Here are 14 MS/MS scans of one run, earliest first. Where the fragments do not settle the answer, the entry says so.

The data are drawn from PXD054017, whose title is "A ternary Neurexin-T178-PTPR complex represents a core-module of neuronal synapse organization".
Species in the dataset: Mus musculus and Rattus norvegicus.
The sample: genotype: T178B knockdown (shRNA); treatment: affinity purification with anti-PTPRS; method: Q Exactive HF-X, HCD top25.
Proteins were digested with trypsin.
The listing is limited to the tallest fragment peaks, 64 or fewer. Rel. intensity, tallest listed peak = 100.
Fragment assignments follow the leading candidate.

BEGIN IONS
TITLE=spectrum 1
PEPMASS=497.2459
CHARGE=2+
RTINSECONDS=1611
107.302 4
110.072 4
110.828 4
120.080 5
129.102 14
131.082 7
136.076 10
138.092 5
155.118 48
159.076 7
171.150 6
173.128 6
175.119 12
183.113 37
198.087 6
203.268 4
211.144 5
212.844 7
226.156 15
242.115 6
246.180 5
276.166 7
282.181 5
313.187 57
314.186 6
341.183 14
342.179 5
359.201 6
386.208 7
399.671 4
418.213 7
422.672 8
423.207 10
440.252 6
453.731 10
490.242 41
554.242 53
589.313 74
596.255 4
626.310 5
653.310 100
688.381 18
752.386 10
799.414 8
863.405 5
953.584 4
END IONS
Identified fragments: 653.310 y5; 589.313 y5-CH4SO; 313.187 a4; 554.242 y4; 490.242 y4-CH4SO; 688.381 y6-CH4SO; 341.183 b4; 175.119 y1; 752.386 y6; 453.731 y8^2+; 423.207 y3; 131.082 a2; 276.166 y2; 418.213 y7^2+; 159.076 b2; 242.115 b3; 440.252 b5; 282.181 T[Dehydrated]VV internal
Match: SAT[Dehydrated]VVMM[Oxidation]TR (0.80); SAT[Dehydrated]VVM[Oxidation]MTR (0.05)

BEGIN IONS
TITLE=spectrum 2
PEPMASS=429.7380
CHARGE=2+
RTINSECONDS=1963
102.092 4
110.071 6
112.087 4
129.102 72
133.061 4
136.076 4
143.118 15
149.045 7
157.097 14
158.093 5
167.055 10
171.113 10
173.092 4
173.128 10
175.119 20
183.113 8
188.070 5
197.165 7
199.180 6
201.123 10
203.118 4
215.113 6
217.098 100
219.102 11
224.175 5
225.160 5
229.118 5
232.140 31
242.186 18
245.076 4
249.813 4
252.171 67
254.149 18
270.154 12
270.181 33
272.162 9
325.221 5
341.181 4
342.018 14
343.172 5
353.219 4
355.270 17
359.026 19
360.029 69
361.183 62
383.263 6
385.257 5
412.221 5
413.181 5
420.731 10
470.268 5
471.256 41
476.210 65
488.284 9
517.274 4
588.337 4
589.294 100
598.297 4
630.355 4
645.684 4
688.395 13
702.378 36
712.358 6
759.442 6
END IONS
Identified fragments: 589.294 y5; 129.102 a1; 252.171 b2-H2O; 476.210 y4; 361.183 y3; 702.378 y6; 270.181 b2; 232.140 y2; 175.119 y1; 242.186 a2; 355.270 a3; 157.097 b1; 201.123 LD-CO internal; 420.731 precursor-H2O^2+; 215.113 y2-NH3; 383.263 b3; 229.118 LD internal; 158.093 y1-NH3; 343.172 y3-H2O; 112.087 immonium R-NH3; 245.076 DE internal
Match: [Formyl]-KLLDEGR (0.75); K[Formyl]LLDEGR (0.15)

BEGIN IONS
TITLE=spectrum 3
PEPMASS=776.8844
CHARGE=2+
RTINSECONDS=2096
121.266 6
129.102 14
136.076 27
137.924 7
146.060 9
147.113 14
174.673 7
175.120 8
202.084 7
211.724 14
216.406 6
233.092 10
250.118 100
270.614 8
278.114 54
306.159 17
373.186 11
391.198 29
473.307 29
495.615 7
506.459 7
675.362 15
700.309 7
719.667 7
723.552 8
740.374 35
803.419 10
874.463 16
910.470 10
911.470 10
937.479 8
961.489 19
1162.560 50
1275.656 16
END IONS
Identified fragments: 250.118 a2; 278.114 b2; 1162.560 y12; 391.198 b3; 473.307 y5; 136.076 immonium Y; 961.489 y10; 1275.656 y13; 874.463 y9; 675.362 y7; 129.102 y1-H2O; 147.113 y1; 373.186 b3-H2O; 803.419 y8; 202.084 SN internal
Match: NYISNSAQSN[Deamidated]GAVVK (0.98)
Mods: deamidation on N10; Precursor mass error: +0.9 ppm; Stretches of unproven order: N1-Y2, S4-N5, S9-N10, G11-V14

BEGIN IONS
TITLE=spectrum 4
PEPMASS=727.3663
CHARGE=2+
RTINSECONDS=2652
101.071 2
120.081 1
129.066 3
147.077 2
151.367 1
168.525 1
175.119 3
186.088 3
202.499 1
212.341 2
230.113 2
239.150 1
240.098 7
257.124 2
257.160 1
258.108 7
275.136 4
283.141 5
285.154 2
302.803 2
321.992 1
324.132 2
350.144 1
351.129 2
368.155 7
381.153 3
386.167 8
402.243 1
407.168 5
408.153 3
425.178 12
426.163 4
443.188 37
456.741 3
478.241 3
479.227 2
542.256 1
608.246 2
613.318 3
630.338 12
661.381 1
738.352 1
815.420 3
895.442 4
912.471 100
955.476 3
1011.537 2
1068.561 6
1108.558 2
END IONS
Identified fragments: 912.471 y8; 443.188 b4; 630.338 y5; 425.178 b4-H2O; 386.167 b3; 368.155 b3-H2O; 240.098 b2-H2O; 258.108 b2; 1068.561 y10; 283.141 PGQ internal; 426.163 b4-NH3; 895.442 y8-NH3; 175.119 y1; 613.318 y5-NH3; 186.088 QG internal; 456.741 y8^2+; 815.420 y7; 285.154 QGV internal; 257.124 QQ internal; 230.113 a2; 1011.537 y9; 101.071 immonium Q; 542.256 b5; 402.243 y3
Match: [Formyl]-TQQGVPGQPMNLR (0.90)
Mods: formylation on the N-terminus; Precursor mass error: +2.5 ppm; Stretches of unproven order: T1-Q2, G7-Q8, P9-M10, N11-L12

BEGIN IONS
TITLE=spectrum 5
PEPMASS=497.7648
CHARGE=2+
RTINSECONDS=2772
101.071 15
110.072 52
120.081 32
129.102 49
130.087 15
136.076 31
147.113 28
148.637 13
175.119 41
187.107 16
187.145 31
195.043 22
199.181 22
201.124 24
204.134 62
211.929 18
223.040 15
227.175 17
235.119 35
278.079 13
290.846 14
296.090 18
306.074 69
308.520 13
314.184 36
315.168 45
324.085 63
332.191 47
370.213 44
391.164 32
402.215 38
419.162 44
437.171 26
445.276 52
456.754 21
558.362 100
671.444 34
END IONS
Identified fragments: 558.362 y5; 306.074 b3-H2O; 324.085 b3; 204.134 y2; 445.276 y4; 129.102 y1-H2O; 332.191 y3; 315.168 y3-NH3; 419.162 b4-H2O; 314.184 y3-H2O; 671.444 y6; 147.113 y1; 437.171 b4; 195.043 a2; 199.181 IL-CO internal; 296.090 a3; 227.175 IL internal; 187.107 y2-NH3; 101.071 immonium Q; 223.040 b2; 130.087 y1-NH3
Match: C[Trioxidation]ATILLQGK (0.85)
Mods: trioxidation on C1; Precursor mass error: -1.4 ppm; Stretches of unproven order: C1-A2

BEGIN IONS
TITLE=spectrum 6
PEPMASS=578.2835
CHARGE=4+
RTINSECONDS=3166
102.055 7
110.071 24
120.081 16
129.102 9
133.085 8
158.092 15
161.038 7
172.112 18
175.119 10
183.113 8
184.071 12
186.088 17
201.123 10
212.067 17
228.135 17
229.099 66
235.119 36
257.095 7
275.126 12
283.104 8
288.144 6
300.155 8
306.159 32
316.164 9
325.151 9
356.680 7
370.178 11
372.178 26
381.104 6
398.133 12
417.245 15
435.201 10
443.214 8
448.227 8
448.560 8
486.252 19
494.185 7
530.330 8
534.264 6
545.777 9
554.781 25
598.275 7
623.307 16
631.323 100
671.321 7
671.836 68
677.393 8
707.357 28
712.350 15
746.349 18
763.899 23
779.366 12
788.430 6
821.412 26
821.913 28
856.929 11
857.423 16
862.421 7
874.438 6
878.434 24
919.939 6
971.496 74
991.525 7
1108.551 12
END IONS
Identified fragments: 631.323 y5; 971.496 y8; 671.836 y11^2+; 229.099 a2; 235.119 PH internal; 306.159 y2; 821.913 y14^2+ iso1; 707.357 y12^2+; 372.178 PHH internal; 821.412 y14^2+; 554.781 y9^2+; 110.071 immonium H; 763.899 y13^2+; 486.252 y8^2+; 746.349 y6; 186.088 NA internal; 228.135 LN internal; 857.423 y7-NH3; 623.307 y10^2+; 158.092 y1-NH3; 712.350 PHHPKD internal; 1108.551 y9; 275.126 HH internal; 856.929 y15^2+; 370.178 b3; 435.201 y3; 175.119 y1; 545.777 y9-H2O^2+; 316.164 y5^2+; 448.560 y11^3+ iso1; 448.227 y11^3+; 300.155 ADL internal; 443.214 APHH internal; 102.055 immonium E; 257.095 b2; 534.264 y4; 874.438 y7
Match: C[Pyro-carbamidomethyl]LLNNADLAPHHPKDPVEMR (0.75)

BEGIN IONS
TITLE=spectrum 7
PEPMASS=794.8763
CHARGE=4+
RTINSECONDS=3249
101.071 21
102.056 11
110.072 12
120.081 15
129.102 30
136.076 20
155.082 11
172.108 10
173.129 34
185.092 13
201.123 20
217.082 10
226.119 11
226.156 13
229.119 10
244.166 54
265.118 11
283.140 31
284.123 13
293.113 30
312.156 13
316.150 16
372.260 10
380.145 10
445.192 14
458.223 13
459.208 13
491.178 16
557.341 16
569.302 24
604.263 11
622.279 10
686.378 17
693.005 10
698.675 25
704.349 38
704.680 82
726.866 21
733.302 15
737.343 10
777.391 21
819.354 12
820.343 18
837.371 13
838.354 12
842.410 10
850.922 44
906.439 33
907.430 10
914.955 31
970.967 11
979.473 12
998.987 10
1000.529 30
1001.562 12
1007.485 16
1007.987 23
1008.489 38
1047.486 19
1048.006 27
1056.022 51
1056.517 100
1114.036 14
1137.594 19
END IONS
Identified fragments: 1056.517 y18^2+ iso1; 704.680 y18^3+ iso1; 244.166 y2; 1056.022 y18^2+; 850.922 y14^2+; 704.349 y18^3+; 1008.489 y17^2+ iso2; 173.129 a2; 906.439 y15-NH3^2+; 914.955 y15^2+; 283.140 PGQ internal; 129.102 y1-H2O; 293.113 EY internal; 1000.529 y9; 569.302 y10^2+; 1007.987 y17^2+ iso1; 101.071 immonium Q; 777.391 y13^2+; 726.866 y12^2+; 201.123 b2; 136.076 immonium Y; 1137.594 y10; 820.343 b7-H2O; 686.378 y6; 557.341 y5; 316.150 SID internal; 1007.485 y17^2+; 733.302 b6-H2O; 120.081 immonium F; 445.192 ESID internal; 459.208 b4; 312.156 b3-H2O; 226.156 y2-H2O; 110.072 immonium H; 838.354 b7; 604.263 b5-H2O; 155.082 PG internal; 265.118 EY-CO internal; 102.056 immonium E; 998.987 y17-NH3^2+; 842.410 y14-NH3^2+; 229.119 ID internal; 217.082 SQ[Deamidated] internal; 622.279 b5; 380.145 YES internal; 372.260 y3
Match: LSQ[Deamidated]EYESIDPGQQFTWEHSNLEANKPK (0.55); LSQEYESIDPGQ[Deamidated]QFTWEHSNLEANKPK (0.40)

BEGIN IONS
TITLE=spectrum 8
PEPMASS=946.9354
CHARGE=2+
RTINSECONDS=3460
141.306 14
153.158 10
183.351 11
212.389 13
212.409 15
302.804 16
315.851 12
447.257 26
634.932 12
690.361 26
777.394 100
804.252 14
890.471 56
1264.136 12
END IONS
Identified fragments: no assignments
Match: none found

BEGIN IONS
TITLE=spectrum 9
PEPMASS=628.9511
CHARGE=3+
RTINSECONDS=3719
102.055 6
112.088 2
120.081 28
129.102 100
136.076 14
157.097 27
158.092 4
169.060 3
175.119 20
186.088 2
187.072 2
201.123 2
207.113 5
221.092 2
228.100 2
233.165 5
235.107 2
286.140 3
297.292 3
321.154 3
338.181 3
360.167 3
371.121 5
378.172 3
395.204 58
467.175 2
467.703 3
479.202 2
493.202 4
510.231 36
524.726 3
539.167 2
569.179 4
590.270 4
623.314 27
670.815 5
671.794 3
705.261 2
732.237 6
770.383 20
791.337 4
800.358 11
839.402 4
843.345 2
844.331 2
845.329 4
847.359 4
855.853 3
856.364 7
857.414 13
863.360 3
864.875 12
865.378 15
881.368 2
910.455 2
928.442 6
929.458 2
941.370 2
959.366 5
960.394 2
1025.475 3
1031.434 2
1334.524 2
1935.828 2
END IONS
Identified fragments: 129.102 a2; 395.204 y3; 510.231 y4; 120.081 immonium F; 623.314 y5; 157.097 b2; 770.383 y6; 175.119 y1; 865.378 y15^2+ iso1; 136.076 immonium Y; 857.414 y7; 864.875 y15^2+; 800.358 y14^2+; 856.364 y15-NH3^2+; 102.055 immonium E; 207.113 SF-CO internal; 493.202 y4-NH3; 158.092 y1-NH3; 839.402 y7-H2O; 1025.475 y9-NH3; 169.060 EG-H2O internal; 321.154 y2-NH3; 286.140 b3; 338.181 y2; 235.107 SF internal; 843.345 b8; 186.088 NA internal; 221.092 GY internal; 187.072 EG internal; 112.088 immonium R-NH3
Match: GVEGSDYINASFIDGYR and a sodium ion in place of a proton (+21.982 Da), position not fixed by the fragments (0.45); GVEGSDYINASFLDGYR + a sodium ion in place of a proton (+21.982 Da) (site open) (0.45)

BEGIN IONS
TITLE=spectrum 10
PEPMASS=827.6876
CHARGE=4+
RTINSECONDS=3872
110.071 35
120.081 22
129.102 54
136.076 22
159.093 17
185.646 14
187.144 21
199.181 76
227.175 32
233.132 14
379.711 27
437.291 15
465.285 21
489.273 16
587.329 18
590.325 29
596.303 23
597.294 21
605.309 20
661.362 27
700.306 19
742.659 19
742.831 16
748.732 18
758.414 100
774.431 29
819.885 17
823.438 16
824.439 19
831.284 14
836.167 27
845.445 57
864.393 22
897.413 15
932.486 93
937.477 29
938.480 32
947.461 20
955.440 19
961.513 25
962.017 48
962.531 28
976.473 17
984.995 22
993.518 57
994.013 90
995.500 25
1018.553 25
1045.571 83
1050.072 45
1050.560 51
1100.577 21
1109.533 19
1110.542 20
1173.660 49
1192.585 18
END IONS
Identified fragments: 758.414 y7; 932.486 y9; 994.013 y18^2+ iso1; 1045.571 y10; 199.181 a2; 993.518 y18^2+; 845.445 y8; 1173.660 y11; 962.017 y18-CH4SO^2+ iso1; 1050.072 y19^2+; 110.071 immonium H; 227.175 b2; 938.480 b8 iso1; 937.477 b8; 590.325 y5; 661.362 y6; 379.711 y7^2+; 961.513 y18-CH4SO^2+; 596.303 b11-H2O^2+; 984.995 y18-NH3^2+; 120.081 immonium F; 1100.577 y20^2+; 465.285 b4; 605.309 b11^2+; 1192.585 b11-NH3; 587.329 y11^2+; 489.273 y4; 823.438 b7
Match: IITHPNFNGNTLD[Dehydrated]NDIM[Oxidation]LIKLSSPATLNSR (0.40); IITHPNFNGNTLDND[Dehydrated]IM[Oxidation]LIKLSSPATLNSR (0.40)
Protein: Trypsin (P00761)

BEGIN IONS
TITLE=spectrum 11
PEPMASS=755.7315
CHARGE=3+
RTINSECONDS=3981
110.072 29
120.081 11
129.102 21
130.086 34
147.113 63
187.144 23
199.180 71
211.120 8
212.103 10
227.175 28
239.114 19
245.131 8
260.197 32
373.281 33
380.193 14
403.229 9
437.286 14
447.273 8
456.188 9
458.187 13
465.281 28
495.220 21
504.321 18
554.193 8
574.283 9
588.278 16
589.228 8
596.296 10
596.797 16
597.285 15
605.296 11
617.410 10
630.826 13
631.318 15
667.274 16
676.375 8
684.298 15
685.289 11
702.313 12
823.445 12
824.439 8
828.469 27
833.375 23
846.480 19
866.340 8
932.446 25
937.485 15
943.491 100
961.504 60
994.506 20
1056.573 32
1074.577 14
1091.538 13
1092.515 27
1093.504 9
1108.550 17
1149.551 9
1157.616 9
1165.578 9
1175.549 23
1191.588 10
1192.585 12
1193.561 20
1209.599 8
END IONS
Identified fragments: no assignments
Match: none found

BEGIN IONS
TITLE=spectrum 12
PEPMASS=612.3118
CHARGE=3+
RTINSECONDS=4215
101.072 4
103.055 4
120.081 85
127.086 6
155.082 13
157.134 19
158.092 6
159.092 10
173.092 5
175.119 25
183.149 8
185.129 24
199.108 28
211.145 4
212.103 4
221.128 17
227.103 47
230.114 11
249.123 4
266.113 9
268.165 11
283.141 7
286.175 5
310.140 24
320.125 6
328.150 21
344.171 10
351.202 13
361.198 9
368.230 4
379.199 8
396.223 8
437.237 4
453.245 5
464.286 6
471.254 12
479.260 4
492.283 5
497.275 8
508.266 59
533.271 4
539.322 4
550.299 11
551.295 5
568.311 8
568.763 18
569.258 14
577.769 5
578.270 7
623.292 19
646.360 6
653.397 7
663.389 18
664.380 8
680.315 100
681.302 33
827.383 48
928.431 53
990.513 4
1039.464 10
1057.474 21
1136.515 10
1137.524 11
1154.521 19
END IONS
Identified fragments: 680.315 y5; 120.081 immonium F; 508.266 y3; 928.431 y7; 827.383 y6; 227.103 PE internal; 199.108 PE-CO internal; 175.119 y1; 185.129 b2; 310.140 PET-H2O internal; 1057.474 y8; 328.150 PET internal; 157.134 a2; 1154.521 y9; 623.292 y4; 568.763 y9-H2O^2+; 221.128 TF-CO internal; 569.258 y9-NH3^2+; 155.082 GP internal; 471.254 b5; 230.114 TQ internal; 1137.524 y9-H2O iso1; 268.165 b3-H2O; 550.299 b6-H2O; 1039.464 y8-H2O; 159.092 immonium W; 1136.515 y9-H2O; 344.171 y2-NH3; 361.198 y2; 396.223 b4-H2O; 568.311 b6; 183.149 PL-CO internal; 578.270 y9^2+ iso1; 283.141 QGP internal; 158.092 y1-NH3; 127.086 GP-CO internal; 320.125 FGD internal; 453.245 b5-H2O; 577.769 y9^2+; 286.175 b3; 173.092 AT internal; 249.123 TF internal; 211.145 PL internal; 101.072 immonium Q; 212.103 TQ-H2O internal; 437.237 PLPE internal
Match: IATQGPLPETFGDFWR (0.99)
Mods: none; Precursor mass error: +4.7 ppm; Peptide ends: one end was not made by the enzyme; Stretches of unproven order: I1-A2, Q4-G5

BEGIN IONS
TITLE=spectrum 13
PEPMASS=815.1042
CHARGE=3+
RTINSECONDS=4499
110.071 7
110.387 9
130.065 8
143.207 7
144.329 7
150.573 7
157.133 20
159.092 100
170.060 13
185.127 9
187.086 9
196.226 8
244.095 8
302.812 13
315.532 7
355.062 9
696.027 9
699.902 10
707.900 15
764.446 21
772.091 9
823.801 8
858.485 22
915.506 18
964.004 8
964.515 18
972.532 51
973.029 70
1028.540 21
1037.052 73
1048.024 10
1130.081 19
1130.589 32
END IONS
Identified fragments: 159.092 immonium W; 1037.052 y18^2+; 972.532 y8; 1130.589 y19^2+ iso1; 858.485 y15^2+; 1028.540 y18-NH3^2+; 764.446 y13^2+; 157.133 a2; 1130.081 y19^2+; 915.506 y16^2+; 707.900 y12^2+; 185.127 b2; 964.004 y17-NH3^2+
Match: ALWENNSTIVVMLT[Dehydrated]KLREMGR (0.15); ALWENNSTIVVMLTKLRE[Dehydrated]MGR (0.10)

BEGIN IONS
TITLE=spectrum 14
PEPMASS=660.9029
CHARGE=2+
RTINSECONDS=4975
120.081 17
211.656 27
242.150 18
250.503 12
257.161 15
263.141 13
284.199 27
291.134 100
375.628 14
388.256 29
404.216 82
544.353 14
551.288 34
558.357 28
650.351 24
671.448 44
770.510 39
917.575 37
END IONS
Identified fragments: 291.134 b2; 404.216 b3; 671.448 y6; 770.510 y7; 917.575 y8; 551.288 b4; 388.256 y3; 558.357 y5; 650.351 b5; 242.150 LQ internal; 120.081 immonium F; 257.161 y2-H2O; 263.141 a2
Match: [Formyl]-YVLFVLAVLQK (0.90)
Mods: formylation on the N-terminus; Precursor mass error: +4.5 ppm; Stretches of unproven order: Y1-V2, A7-V8, L9-K11